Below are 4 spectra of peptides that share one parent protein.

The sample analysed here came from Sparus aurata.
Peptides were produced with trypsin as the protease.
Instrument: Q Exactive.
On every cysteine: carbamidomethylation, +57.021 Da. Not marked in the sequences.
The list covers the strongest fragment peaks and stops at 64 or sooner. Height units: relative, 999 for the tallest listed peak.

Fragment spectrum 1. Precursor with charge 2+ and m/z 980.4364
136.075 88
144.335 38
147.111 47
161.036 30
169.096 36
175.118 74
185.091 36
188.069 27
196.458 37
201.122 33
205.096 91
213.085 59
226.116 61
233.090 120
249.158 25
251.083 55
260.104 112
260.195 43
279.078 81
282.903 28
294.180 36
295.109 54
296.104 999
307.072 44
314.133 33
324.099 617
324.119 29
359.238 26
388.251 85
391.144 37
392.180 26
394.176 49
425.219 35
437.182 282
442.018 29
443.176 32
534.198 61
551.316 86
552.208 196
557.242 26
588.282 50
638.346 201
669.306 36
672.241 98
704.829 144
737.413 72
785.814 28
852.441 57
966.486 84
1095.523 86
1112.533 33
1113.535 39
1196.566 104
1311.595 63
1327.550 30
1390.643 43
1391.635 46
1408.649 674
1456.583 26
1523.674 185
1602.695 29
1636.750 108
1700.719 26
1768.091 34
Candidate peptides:
- CYLDPDTENDVSYGALK (prob. 99%)
Fragment annotation:
136.075 88 Y immonium
144.335 38 ?
147.111 47 y1
161.036 30 ?
169.096 36 ?
175.118 74 ?
185.091 36 internal DP-CO
188.069 27 ?
196.458 37 ?
201.122 33 ?
205.096 91 ?
213.085 59 internal DP
226.116 61 ?
233.090 120 ?
249.158 25 ?
251.083 55 ?
260.104 112 ?
260.195 43 y2
279.078 81 ?
282.903 28 ?
294.180 36 ?
295.109 54 ?
296.104 999 a2
307.072 44 ?
314.133 33 internal PDT
324.099 617 b2
324.119 29 ?
359.238 26 ?
388.251 85 y4
391.144 37 ?
392.180 26 internal YLD
394.176 49 ?
425.219 35 ?
437.182 282 b3
442.018 29 ?
443.176 32 internal PDTE
534.198 61 b4-H2O
551.316 86 y5
552.208 196 b4
557.242 26 ?
588.282 50 ?
638.346 201 y6
669.306 36 ?
672.241 98 internal PDTEND
704.829 144 y13++
737.413 72 y7
785.814 28 ?
852.441 57 y8
966.486 84 y9
1095.523 86 y10
1112.533 33 ?
1113.535 39 ?
1196.566 104 y11
1311.595 63 y12
1327.550 30 ?
1390.643 43 y13-H2O
1391.635 46 y13-NH3
1408.649 674 y13
1456.583 26 ?
1523.674 185 y14
1602.695 29 ?
1636.750 108 y15
1700.719 26 ?
1768.091 34 ?

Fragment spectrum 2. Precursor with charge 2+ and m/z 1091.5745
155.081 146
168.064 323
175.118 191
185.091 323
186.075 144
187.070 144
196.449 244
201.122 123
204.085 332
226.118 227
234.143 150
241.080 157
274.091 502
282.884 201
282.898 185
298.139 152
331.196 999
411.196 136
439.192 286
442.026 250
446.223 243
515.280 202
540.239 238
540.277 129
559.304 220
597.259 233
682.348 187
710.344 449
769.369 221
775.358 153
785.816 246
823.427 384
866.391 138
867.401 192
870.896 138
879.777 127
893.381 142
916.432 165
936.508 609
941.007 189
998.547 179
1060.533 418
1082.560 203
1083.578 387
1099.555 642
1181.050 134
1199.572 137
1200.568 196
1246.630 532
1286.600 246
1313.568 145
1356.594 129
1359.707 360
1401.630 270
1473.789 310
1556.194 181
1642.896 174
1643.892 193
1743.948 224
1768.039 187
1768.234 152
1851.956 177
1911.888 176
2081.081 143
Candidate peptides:
- TEAHTGLLLFPTNEVLDPSK (prob. 99%)
Fragment annotation:
155.081 146 ?
168.064 323 ?
175.118 191 ?
185.091 323 internal PS
186.075 144 ?
187.070 144 ?
196.449 244 ?
201.122 123 ?
204.085 332 ?
226.118 227 ?
234.143 150 y2
241.080 157 ?
274.091 502 ?
282.884 201 ?
282.898 185 ?
298.139 152 ?
331.196 999 y3
411.196 136 a4
439.192 286 b4
442.026 250 ?
446.223 243 y4
515.280 202 ?
540.239 238 b5
540.277 129 ?
559.304 220 y5
597.259 233 b6
682.348 187 a7
710.344 449 b7
769.369 221 ?
775.358 153 ?
785.816 246 ?
823.427 384 b8
866.391 138 ?
867.401 192 ?
870.896 138 ?
879.777 127 ?
893.381 142 ?
916.432 165 ?
936.508 609 b9
941.007 189 y17++
998.547 179 ?
1060.533 418 ?
1082.560 203 p-H2O++
1083.578 387 b10
1099.555 642 y10
1181.050 134 ?
1199.572 137 ?
1200.568 196 ?
1246.630 532 y11
1286.600 246 ?
1313.568 145 ?
1356.594 129 ?
1359.707 360 y12
1401.630 270 ?
1473.789 310 ?
1556.194 181 ?
1642.896 174 y15
1643.892 193 y15 M+1
1743.948 224 y16
1768.039 187 ?
1768.234 152 ?
1851.956 177 b17
1911.888 176 ?
2081.081 143 y19

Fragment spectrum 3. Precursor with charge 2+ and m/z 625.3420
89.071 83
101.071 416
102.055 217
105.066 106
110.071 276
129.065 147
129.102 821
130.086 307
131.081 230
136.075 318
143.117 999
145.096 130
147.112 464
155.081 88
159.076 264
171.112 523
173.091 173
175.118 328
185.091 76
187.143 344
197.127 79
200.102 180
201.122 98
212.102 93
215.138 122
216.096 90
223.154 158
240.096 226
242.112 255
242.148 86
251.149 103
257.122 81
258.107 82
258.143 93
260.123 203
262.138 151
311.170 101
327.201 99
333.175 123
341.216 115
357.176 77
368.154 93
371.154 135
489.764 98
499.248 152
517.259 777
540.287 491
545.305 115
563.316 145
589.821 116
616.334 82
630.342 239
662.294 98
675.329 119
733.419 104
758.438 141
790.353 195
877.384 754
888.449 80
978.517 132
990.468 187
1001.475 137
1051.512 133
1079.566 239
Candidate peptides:
- AVTGYKLPGTDK (prob. 99%)
Fragment annotation:
89.071 83 ?
101.071 416 ?
102.055 217 ?
105.066 106 ?
110.071 276 ?
129.065 147 ?
129.102 821 y1-H2O
130.086 307 y1-NH3
131.081 230 ?
136.075 318 Y immonium
143.117 999 a2
145.096 130 ?
147.112 464 y1
155.081 88 ?
159.076 264 ?
171.112 523 b2
173.091 173 ?
175.118 328 ?
185.091 76 ?
187.143 344 ?
197.127 79 ?
200.102 180 ?
201.122 98 ?
212.102 93 ?
215.138 122 ?
216.096 90 ?
223.154 158 ?
240.096 226 ?
242.112 255 ?
242.148 86 ?
251.149 103 ?
257.122 81 ?
258.107 82 ?
258.143 93 internal VTG
260.123 203 ?
262.138 151 y2
311.170 101 b4-H2O
327.201 99 ?
333.175 123 ?
341.216 115 ?
357.176 77 ?
368.154 93 ?
371.154 135 internal PGTD
489.764 98 y9++
499.248 152 y5-H2O
517.259 777 y5
540.287 491 y10++
545.305 115 ?
563.316 145 ?
589.821 116 y11++
616.334 82 p-H2O++
630.342 239 y6
662.294 98 ?
675.329 119 ?
733.419 104 b7
758.438 141 y7
790.353 195 ?
877.384 754 ?
888.449 80 ?
978.517 132 y9
990.468 187 ?
1001.475 137 ?
1051.512 133 ?
1079.566 239 y10

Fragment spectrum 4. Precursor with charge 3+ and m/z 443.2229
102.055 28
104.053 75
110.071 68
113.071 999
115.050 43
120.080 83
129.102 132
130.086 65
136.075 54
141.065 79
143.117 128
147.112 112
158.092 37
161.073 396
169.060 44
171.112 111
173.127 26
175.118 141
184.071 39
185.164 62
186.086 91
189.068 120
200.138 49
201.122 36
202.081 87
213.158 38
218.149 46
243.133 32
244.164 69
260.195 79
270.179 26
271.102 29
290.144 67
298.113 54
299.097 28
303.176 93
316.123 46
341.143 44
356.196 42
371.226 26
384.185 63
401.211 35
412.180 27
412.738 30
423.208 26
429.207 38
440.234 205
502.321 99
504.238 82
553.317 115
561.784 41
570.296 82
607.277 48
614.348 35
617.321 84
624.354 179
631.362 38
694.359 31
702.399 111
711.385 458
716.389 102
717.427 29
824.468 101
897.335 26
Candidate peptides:
- GMGGSNLSAIHQR (prob. 99%)
Fragment annotation:
102.055 28 ?
104.053 75 M immonium
110.071 68 H immonium
113.071 999 ?
115.050 43 ?
120.080 83 ?
129.102 132 ?
130.086 65 ?
136.075 54 ?
141.065 79 ?
143.117 128 ?
147.112 112 ?
158.092 37 y1-NH3
161.073 396 a2
169.060 44 ?
171.112 111 ?
173.127 26 ?
175.118 141 y1
184.071 39 internal GGS-H2O
185.164 62 ?
186.086 91 ?
189.068 120 b2
200.138 49 ?
201.122 36 ?
202.081 87 internal GGS
213.158 38 ?
218.149 46 ?
243.133 32 ?
244.164 69 ?
260.195 79 ?
270.179 26 ?
271.102 29 ?
290.144 67 ?
298.113 54 ?
299.097 28 ?
303.176 93 y2
316.123 46 internal GGSN
341.143 44 ?
356.196 42 y6++
371.226 26 ?
384.185 63 ?
401.211 35 ?
412.180 27 ?
412.738 30 y7++
423.208 26 y3-NH3
429.207 38 ?
440.234 205 y3
502.321 99 ?
504.238 82 b11-H2O++
553.317 115 y4
561.784 41 y11-NH3++
570.296 82 y11++
607.277 48 ?
614.348 35 ?
617.321 84 ?
624.354 179 y5
631.362 38 ?
694.359 31 y6-NH3
702.399 111 ?
711.385 458 y6
716.389 102 ?
717.427 29 ?
824.468 101 y7
897.335 26 ?

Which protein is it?
Desmoplakin b (LOC115591463, A0A671W225).